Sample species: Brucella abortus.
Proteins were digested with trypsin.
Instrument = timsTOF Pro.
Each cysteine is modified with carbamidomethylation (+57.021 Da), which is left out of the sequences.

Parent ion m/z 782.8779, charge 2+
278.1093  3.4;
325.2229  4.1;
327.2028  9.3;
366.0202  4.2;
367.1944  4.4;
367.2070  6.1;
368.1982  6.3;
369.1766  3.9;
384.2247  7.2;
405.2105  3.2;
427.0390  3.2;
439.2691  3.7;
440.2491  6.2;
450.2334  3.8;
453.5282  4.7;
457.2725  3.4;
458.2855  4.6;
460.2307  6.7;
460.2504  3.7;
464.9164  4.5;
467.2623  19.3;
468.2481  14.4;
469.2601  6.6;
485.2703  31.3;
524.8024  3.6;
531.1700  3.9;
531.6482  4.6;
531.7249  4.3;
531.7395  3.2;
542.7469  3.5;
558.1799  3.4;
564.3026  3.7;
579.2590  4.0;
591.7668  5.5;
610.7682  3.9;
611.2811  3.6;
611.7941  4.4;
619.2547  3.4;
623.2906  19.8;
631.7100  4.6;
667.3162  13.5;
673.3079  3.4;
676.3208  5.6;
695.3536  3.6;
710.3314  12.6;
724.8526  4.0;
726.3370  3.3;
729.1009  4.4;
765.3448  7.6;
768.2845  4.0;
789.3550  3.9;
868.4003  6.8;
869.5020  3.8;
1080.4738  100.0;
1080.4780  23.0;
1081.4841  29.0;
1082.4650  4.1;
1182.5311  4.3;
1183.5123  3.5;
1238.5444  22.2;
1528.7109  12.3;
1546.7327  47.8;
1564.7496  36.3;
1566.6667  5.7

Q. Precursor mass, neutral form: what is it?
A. It is 1563.741 Da, since (m/z − 1.00728) × 2 gives that value.

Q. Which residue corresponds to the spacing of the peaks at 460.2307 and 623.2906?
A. The interval measures 163.0599 and matches tyrosine (Y), residue mass 163.0633.

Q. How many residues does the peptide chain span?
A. Residue count: 15.

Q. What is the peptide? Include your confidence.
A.
- VNLGTPDGTSYGPMR	99%

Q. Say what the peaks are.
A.
- 327.2028: b3
- 367.1944: b4-NH3
- 384.2247: b4
- 460.2307: y4
- 467.2623: b5-H2O
- 468.2481: b5-NH3
- 485.2703: b5
- 531.7395: y10-H2O²⁺
- 610.7682: y12-H2O²⁺
- 623.2906: y5
- 667.3162: y13-H2O²⁺
- 676.3208: y13²⁺
- 710.3314: y6
- 868.4003: y8
- 1080.4780: y10
- 1081.4841: y10 iso1
- 1238.5444: y12
- 1564.7496: parent

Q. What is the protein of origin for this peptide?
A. Ferrochelatase (hemH, P0A3D8), residues 33 to 47.